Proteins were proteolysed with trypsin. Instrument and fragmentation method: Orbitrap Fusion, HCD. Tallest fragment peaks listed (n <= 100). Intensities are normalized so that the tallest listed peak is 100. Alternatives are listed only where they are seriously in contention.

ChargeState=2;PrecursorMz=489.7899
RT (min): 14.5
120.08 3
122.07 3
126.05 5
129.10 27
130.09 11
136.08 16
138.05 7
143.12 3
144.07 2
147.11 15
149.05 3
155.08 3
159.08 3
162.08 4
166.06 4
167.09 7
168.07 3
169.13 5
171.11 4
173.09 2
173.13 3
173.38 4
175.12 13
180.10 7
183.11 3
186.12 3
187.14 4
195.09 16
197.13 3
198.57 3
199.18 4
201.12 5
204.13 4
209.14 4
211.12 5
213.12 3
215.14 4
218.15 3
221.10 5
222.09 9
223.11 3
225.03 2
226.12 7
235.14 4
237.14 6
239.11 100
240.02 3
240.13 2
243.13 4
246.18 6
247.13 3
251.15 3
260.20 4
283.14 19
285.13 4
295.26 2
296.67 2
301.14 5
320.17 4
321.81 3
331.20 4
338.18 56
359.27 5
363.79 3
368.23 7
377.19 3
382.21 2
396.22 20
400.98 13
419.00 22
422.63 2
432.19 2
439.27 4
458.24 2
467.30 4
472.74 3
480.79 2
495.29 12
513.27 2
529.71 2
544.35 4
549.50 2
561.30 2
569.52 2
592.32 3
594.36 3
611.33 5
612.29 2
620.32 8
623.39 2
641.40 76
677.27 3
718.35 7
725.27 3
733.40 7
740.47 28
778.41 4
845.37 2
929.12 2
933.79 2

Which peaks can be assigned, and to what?
y1: 147.11
y2: 246.18
y3: 359.27
y5: 544.35
y6: 641.40
y7: 740.47
y8^2: 439.27
b2: 239.11
b3: 338.18
b6: 620.32
b7: 733.40
y1-18: 129.10
y1-17: 130.09
b2-18: 221.10
b3-18: 320.17
a2: 211.12
a6: 592.32
precursor-18^2: 480.79
internal-PG: 155.08
internal-VP-28: 169.13
internal-VP: 197.13
internal-HV-28: 209.14
internal-HV: 237.14
internal-PGQ: 283.14
internal-VPGQ: 382.21
internal-PGQI: 396.22
internal-PGQIV: 495.29

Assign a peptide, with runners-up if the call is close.
THVPGQIVK, 0.99

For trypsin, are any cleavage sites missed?
Zero missed sites.

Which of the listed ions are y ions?
y1, y2, y3, y5, y6, y7 and y8.

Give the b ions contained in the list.
b2, b3, b6 and b7.